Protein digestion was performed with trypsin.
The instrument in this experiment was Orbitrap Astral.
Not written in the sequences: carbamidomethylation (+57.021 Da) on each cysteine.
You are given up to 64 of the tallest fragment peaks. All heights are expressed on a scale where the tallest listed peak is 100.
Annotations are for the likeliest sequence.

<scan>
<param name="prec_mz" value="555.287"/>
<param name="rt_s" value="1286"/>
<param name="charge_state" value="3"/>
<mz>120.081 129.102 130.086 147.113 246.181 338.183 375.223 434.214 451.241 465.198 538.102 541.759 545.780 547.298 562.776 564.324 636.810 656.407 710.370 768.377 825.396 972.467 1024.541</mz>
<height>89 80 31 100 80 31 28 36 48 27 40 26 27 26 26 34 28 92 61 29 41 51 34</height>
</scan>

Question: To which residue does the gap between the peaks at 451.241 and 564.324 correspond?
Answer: The residue matching the gap of 113.083 is leucine or isoleucine (L/I), residue mass 113.084.

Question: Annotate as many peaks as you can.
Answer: 147.113 -> y1; 246.181 -> y2; 375.223 -> y3; 710.370 -> y6; 825.396 -> y7; 972.467 -> y8; 768.377 -> y13²⁺; 451.241 -> b4; 564.324 -> b5; 129.102 -> y1-H2O; 130.086 -> y1-NH3; 541.759 -> y9-H2O²⁺; 434.214 -> b4-NH3; 547.298 -> b5-NH3; 338.183 -> b6-NH3²⁺; 562.776 -> b10-H2O²⁺; 465.198 -> internal STFE; 120.081 -> Imm-F

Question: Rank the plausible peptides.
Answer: KGQHLQFDSTFEVK (99%)

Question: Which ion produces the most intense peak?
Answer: That's y1 at m/z 147.113, in other words the last residue (K), charge 1+.

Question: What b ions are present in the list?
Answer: b4 and b5.

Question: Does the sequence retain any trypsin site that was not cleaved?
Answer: After K1; 1 in total.

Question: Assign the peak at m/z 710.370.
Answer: m/z 710.370 is identified as y6, representing the last 6 residues (STFEVK), charge 1+.